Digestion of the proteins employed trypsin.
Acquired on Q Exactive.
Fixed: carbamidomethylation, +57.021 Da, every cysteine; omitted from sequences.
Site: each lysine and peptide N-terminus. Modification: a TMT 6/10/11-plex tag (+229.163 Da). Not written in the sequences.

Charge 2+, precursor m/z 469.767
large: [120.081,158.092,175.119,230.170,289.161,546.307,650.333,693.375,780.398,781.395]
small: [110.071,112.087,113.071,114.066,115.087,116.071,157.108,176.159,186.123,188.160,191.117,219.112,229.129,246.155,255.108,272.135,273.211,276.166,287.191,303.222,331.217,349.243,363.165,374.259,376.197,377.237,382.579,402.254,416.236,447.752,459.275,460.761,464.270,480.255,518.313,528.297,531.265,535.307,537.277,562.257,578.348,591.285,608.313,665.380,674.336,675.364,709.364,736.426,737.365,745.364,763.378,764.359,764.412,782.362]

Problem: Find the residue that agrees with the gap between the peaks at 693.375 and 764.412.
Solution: The spacing comes out at 71.037. That corresponds to alanine (A), residue mass 71.037.

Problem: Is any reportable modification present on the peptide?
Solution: No reportable modification.

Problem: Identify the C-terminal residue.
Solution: It is arginine (R).

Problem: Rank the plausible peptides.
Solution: TAGSFAR 99%

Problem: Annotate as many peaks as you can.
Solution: imm. R-NH3 at 112.087; imm. F at 120.081; y(1)-H2O at 157.108; y(1)-NH3 at 158.092; y(1) at 175.119; internal-FA-CO at 191.117; internal-FA at 219.112; y(2)-NH3 at 229.129; whole tag at 230.170; y(2) at 246.155; a(1) at 303.222; b(1) at 331.217; internal-AGSF at 363.165; a(2) at 374.259; y(3)-NH3 at 376.197; b(2) at 402.254; b(3) at 459.275; precursor-H2O^2+ at 460.761; y(4) at 480.255; a(4) at 518.313; b(4)-H2O at 528.297; y(5) at 537.277; b(4) at 546.307; y(6)-NH3 at 591.285; y(6) at 608.313; a(5) at 665.380; b(5)-H2O at 675.364; b(5) at 693.375; b(6) at 764.412